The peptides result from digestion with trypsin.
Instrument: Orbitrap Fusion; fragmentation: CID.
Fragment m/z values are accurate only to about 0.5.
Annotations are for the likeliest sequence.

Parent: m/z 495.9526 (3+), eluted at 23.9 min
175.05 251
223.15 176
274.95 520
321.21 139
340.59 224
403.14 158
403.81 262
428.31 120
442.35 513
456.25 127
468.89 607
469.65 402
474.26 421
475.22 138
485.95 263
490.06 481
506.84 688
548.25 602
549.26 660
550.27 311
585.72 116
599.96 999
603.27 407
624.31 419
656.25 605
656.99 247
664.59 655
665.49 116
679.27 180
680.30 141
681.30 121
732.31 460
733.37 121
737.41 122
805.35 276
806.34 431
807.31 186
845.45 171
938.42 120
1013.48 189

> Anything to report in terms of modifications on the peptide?
Yep: a TMT 6/10/11-plex tag on the N-terminus.

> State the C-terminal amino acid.
Arginine [R].

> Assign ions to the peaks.
175.05: y1
321.21: b4 2+
442.35: b6 2+
456.25: y3-H2O or b2-NH3
474.26: y3
475.22: y3 isotope
490.06: precursor-H2O 3+
506.84: b7 2+
599.96: b8 2+
603.27: y4
624.31: b4-NH3
656.25: b9 2+
732.31: y5
733.37: y5 isotope
737.41: b5-NH3
845.45: y6
1013.48: y8

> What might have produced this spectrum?
[TMT6plex]-RSPAIEEWLR
Match confidence: 0.99

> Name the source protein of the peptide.
Glutaredoxin 2 (grxB, P0AC61), residues 82 to 91.